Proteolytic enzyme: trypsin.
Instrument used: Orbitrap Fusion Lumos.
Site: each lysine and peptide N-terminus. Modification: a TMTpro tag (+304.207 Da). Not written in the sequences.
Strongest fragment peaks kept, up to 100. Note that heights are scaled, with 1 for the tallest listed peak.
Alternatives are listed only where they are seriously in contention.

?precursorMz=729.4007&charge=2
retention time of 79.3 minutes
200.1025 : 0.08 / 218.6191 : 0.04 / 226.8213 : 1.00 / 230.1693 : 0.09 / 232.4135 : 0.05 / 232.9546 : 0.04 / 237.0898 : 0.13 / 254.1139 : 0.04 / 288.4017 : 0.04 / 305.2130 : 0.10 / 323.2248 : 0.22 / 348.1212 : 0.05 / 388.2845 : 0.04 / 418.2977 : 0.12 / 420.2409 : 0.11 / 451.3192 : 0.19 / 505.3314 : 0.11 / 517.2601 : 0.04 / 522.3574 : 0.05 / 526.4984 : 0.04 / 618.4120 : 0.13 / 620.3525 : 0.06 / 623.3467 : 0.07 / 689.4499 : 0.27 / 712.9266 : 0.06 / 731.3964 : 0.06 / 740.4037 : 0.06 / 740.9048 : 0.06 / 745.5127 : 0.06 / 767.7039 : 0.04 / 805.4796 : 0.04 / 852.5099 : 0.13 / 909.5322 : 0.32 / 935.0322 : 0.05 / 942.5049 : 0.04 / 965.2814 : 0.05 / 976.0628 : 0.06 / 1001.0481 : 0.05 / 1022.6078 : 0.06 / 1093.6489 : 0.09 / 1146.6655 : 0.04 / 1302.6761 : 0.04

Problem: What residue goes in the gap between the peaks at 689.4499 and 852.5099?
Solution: The residue matching the gap of 163.0600 is tyrosine (Y), residue mass 163.0633.

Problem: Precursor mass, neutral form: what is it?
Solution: The neutral mass is 1456.787 Da, from (m/z − 1.00728) × 2.

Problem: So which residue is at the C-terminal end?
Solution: Methionine, symbol M.

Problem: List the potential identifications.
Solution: LSIAYGIAQAM(ox)
Confidence: almost certain

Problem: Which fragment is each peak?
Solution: 237.09 (y2) | 305.21 (tag ion) | 348.12 (y3-17) | 418.30 (b1) | 505.33 (b2) | 618.41 (b3) | 689.45 (b4) | 852.51 (b5) | 909.53 (b6) | 1022.61 (b7) | 1093.65 (b8)